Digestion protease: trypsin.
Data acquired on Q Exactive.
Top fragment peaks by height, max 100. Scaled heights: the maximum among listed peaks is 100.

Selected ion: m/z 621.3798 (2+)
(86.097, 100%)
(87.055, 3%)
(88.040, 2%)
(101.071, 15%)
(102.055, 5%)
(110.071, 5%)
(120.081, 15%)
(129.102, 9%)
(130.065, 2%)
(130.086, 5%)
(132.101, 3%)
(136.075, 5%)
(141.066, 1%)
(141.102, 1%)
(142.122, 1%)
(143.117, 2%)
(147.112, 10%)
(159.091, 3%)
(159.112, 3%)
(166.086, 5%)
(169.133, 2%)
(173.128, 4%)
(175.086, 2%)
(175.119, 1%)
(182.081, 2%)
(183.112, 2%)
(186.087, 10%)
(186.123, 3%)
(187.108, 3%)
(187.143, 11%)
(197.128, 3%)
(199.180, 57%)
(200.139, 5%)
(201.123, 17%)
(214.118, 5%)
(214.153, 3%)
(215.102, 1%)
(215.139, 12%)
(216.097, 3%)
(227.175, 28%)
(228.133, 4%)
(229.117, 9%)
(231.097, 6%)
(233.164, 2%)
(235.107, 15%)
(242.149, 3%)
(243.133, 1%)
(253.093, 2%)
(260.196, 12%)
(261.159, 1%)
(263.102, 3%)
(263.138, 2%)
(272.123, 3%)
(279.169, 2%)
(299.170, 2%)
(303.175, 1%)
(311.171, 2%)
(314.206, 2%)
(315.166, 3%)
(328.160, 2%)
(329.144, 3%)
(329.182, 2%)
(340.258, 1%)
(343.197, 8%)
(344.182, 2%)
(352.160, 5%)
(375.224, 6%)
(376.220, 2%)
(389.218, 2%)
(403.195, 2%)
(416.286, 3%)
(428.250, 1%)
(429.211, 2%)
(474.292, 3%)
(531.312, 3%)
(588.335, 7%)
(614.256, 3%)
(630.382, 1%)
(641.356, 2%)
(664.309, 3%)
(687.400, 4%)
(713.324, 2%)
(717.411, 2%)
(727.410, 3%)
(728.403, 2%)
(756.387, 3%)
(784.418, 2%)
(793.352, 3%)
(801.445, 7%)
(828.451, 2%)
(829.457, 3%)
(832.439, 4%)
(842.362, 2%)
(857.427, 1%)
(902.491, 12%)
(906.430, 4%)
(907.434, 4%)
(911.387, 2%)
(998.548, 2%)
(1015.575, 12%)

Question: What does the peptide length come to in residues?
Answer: 11 amino acid residues.

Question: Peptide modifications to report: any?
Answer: No reportable modification.

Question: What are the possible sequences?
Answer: LILTNVNVDLK, probability 0.99

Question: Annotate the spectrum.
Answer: 86.097 [imm. L/I]; 199.180 [a2]; 227.175 [b2]; 201.123 [internal DL-CO]; 260.196 [y2]; 215.139 [internal LT]; 1015.575 [y9]; 902.491 [y8]; 187.143 [internal LT-CO]; 147.112 [y1]; 229.117 [internal DL]; 129.102 [y1-H2O]; 801.445 [y7]; 588.335 [y5]; 375.224 [y3]; 214.118 [internal NV]; 130.086 [y1-NH3]; 687.400 [y6]; 197.128 [internal LT-H2O]; 87.055 [imm. N]; 474.292 [y4]; 216.097 [internal TN]; 187.108 [internal VD-CO]; 329.144 [internal NVD]; 186.123 [internal NV-CO]; 315.166 [internal TNV]; 329.182 [internal LTN]; 311.171 [internal LTN-H2O]; 998.548 [y9-NH3]; 429.211 [internal TNVN]; 88.040 [imm. D]; 784.418 [y7-NH3]; 328.160 [internal NVN]; 340.258 [b3]; 428.250 [internal LTNV]; 215.102 [internal VD]

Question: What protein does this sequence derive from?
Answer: Isocitrate dehydrogenase [NADP] (idh2, Q7ZUP6), residues 68 to 78.

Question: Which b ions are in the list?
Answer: b2 and b3.

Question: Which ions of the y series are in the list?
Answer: y1, y2, y3, y4, y5, y6, y7, y8 and y9.